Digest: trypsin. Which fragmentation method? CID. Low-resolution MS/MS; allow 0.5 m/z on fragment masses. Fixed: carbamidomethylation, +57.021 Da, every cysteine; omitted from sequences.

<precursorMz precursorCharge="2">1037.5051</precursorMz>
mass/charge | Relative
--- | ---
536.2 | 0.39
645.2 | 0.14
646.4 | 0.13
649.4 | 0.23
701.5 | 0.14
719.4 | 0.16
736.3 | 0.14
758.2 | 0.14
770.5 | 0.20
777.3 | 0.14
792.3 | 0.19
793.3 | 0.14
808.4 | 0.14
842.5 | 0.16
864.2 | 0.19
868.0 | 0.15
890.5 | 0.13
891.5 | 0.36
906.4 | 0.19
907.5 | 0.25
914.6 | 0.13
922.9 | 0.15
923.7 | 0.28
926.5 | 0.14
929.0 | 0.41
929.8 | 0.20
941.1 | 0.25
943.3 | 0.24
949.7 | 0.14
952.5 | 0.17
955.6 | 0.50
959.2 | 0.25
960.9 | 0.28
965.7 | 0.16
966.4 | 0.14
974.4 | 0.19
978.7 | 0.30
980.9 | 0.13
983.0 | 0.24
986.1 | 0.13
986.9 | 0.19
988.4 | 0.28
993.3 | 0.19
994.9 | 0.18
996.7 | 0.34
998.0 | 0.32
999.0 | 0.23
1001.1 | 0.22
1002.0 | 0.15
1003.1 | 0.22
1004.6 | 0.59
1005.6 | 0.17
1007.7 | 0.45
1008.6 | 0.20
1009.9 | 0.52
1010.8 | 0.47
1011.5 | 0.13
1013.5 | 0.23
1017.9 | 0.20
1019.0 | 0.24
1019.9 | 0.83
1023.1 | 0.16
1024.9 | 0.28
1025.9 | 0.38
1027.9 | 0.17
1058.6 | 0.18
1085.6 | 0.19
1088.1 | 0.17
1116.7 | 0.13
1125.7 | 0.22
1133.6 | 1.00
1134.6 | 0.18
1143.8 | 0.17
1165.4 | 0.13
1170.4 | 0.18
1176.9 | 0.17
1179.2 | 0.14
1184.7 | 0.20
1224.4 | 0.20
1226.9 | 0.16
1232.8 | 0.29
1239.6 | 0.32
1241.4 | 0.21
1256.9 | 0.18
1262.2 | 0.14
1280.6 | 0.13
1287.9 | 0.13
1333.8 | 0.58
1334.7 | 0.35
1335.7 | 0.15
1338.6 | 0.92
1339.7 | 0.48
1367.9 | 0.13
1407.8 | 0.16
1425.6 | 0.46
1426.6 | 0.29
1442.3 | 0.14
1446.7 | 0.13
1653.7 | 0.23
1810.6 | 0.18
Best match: FDYSDITVELCTVDGLVK, probability 90%
Mods: only the fixed ones; Cleavages seen: 6 of 17
Assigned peaks: {"1133.6": "y10", "1004.6": "y9", "1333.8": "y12", "891.5": "y8", "1334.7": "y12 iso1", "1232.8": "y11", "1134.6": "y10 iso1", "1005.6": "y9 iso1", "842.5": "b7", "1446.7": "y13"}